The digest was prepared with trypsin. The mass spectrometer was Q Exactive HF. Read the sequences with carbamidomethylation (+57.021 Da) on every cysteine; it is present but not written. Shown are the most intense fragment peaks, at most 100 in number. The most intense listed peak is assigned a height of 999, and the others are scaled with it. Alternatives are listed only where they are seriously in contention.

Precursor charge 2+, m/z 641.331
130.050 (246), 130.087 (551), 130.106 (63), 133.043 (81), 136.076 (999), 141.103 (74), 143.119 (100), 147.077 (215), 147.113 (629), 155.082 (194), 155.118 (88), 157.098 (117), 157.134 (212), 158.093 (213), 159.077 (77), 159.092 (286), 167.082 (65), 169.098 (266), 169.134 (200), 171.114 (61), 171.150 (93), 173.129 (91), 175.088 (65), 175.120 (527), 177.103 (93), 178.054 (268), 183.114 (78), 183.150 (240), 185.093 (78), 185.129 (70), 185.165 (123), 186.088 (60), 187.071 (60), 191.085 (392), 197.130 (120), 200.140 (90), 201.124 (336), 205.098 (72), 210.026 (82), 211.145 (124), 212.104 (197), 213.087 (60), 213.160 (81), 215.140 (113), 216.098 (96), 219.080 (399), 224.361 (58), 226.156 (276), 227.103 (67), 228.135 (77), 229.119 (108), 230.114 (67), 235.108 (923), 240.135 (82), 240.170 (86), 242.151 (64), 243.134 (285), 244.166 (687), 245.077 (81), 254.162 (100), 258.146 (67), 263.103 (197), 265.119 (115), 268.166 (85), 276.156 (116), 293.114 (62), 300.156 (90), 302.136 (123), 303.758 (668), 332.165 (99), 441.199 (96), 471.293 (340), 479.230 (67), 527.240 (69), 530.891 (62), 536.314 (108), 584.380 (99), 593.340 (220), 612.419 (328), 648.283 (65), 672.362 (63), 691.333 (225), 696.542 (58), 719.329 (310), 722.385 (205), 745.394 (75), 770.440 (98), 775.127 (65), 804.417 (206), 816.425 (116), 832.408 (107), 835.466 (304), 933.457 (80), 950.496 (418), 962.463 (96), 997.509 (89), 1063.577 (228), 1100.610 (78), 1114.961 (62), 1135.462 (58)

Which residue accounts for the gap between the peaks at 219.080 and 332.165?
A gap of 113.085 fits leucine or isoleucine (L/I), residue mass 113.084.

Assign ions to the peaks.
175.120: y1 +R | 593.340: y5 | 722.385: y6 +E | 835.466: y7 +I | 950.496: y8 +D | 1063.577: y9 +L | 219.080: b2 +M[Oxidation]A | 332.165: b3 +L | 158.093: y1-NH3 | 155.082: b2-CH4SO | 268.166: b3-CH4SO | 191.085: a2 | 300.156: internal-ALD | 136.076: immonium Y

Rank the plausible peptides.
M[Oxidation]ALDIEIAAYR, 0.99

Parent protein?
Neurofilament heavy polypeptide (NEFH, A0A9L0T7X1), residues 393 to 403; the same sequence is also encoded elsewhere (other genes: 3).

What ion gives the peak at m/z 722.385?
Ion y6 is the peak at m/z 722.385: the last 6 residues (EIAAYR), charge 1+.

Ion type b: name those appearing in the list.
b2 and b3.